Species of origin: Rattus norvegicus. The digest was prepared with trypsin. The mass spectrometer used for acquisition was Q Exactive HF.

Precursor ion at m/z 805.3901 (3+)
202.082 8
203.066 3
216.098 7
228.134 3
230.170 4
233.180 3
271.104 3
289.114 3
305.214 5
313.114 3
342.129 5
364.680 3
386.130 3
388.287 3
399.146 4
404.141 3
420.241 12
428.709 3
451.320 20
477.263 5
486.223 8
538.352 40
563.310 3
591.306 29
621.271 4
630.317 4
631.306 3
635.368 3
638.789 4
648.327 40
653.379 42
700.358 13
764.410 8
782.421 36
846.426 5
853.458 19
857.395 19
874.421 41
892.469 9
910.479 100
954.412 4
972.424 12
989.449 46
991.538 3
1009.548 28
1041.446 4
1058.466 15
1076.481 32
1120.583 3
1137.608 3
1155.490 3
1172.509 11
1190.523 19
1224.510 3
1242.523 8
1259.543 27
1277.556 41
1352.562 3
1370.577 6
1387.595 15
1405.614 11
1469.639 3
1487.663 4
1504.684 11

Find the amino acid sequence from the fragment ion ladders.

Precursor at m/z 805.3901 and 3+, hence neutral mass 2413.148 Da.

Start at 19.018 (water plus a proton) and follow the y series from the C-terminus:
y1 451.320: +432.302 = K(+304.21)
y2 538.352: +87.032 = S
y3 653.379: +115.027 = D
y4 782.421: +129.042 = E
y5 853.458: +71.037 = A
y6 910.479: +57.021 = G
y7 1009.548: +99.069 = V
y8 1137.608: +128.060 = Q
Whole peptide (MH+) minus the last y ion: 1276.55 = a gap, left open

Start at 1.007 (a proton) and follow the b series from the N-terminus:
b1 420.241: +419.234 = D with the terminal +304.21
b2 477.263: +57.022 = G
b3 591.306: +114.043 = N
b4 648.327: +57.021 = G
b6 874.421: +226.094 = a gap (could be E + P, in either order)
b7 989.449: +115.028 = D
b8 1076.481: +87.032 = S
b9 1190.523: +114.042 = N
b10 1277.556: +87.033 = S
b11 1405.614: +128.058 = Q
b12 1504.684: +99.070 = V

The steps fix (+304.21)-DGNG[226.094]DSNSQVGAEDSK(+304.21), where a mass stands for residues that they leave open.

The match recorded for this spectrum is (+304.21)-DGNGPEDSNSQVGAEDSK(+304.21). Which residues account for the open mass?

- PE: calculated 226.095, observed 226.094
Peptide mass: 2413.149 Da (calculated).

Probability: 99%
Matched peaks:
ion	m/z
y1	451.320
y2	538.352
y3	653.379
y4	782.421
y5	853.458
y6	910.479
y7	1009.548
y8	1137.608
b1	420.241
b2	477.263
b3	591.306
b4	648.327
b6	874.421
b7	989.449
b8	1076.481
b9	1190.523
b10	1277.556
b11	1405.614
b12	1504.684
y3-H2O	635.368
y4-H2O	764.410
y6-H2O	892.469
y7-H2O	991.538
y8-NH3	1120.583
b4-H2O	630.317
b4-NH3	631.306
b6-NH3	857.395
b7-NH3	972.424
b8-H2O	1058.466
b9-H2O	1172.509
b10-H2O	1259.543
b11-H2O	1387.595
b12-NH3	1487.663
a3	563.310
a6	846.426
int(SN)	202.082
int(DS)	203.066
int(SQ)	216.098
int(QV)	228.134
int(SNS-H2O)	271.104
int(SNS)	289.114
int(PED)	342.129
int(DSNS)	404.141
cleaved tag	305.214